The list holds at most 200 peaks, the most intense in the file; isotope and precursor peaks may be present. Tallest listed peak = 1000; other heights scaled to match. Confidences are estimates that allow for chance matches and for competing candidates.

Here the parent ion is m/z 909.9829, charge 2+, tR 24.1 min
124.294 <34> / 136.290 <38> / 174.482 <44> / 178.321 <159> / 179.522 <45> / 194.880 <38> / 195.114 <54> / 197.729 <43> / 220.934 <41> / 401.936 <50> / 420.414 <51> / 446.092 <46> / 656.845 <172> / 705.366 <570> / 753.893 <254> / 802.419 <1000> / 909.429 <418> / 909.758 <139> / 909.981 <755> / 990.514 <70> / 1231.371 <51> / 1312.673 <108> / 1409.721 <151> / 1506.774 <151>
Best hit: SKPPPPPQPSTTPTTSAK [0.90]
Molecular formula: C80H131N21O27; Matched intensity: 72%; Protein: BY PROTMAP: gi|647400449|emb|CDR45917.1| RHTO0S11e06326g1_1 [Rhodosporidium toruloides] (FGENESH: predicted gene_16.87, A0A0K3CRS2); Location: 275-292; Protein's organism: Rhodotorula toruloides; Measured neutral mass: 1817.951 Da
What each peak is:
802.419	y16++
909.981	prec++
705.366	y7
753.893	y15++
656.845	b13++
1409.721	y14
1506.774	y15
1312.673	b13
990.514	y10

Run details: The study's record names Yarrowia lipolytica and Rhodotorula toruloides. The sample: strain: IFO0880; material: cells; method: label-free data-dependent acquisition, Orbitrap Fusion Lumos. Protein cleavage by trypsin. Fragmentation used: HCD.